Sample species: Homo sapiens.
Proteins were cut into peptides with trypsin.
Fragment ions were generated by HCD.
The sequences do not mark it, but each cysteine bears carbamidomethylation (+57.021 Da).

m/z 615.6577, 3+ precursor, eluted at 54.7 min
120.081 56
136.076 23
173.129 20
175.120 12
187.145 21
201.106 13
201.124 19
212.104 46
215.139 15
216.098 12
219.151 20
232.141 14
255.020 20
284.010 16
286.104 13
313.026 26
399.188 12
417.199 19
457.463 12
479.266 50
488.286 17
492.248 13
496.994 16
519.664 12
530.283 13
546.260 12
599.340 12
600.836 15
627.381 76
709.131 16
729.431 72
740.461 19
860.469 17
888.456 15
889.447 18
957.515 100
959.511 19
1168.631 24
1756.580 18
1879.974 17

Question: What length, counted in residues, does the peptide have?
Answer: Peptide length = 16 residues.

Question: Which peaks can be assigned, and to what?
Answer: y1+ 175.120, y4+ 488.286, y6+ 729.431, y7+ 860.469, y8+ 957.515, y8++ 479.266, y10+ 1168.631, b2+ 201.124, b4+ 417.199, b5+ 530.283, b8+ 888.456, b4-H2O+ 399.188, a2+ 173.129, internal TI-CO 187.145, internal PN 212.104, internal TI 215.139, immonium F 120.081

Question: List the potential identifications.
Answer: ISDTIFPNPMLQEAIR
Probability correct: 0.99

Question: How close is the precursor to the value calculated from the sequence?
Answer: The calculated m/z equals 615.6573; accordingly, the error equals +0.6 ppm.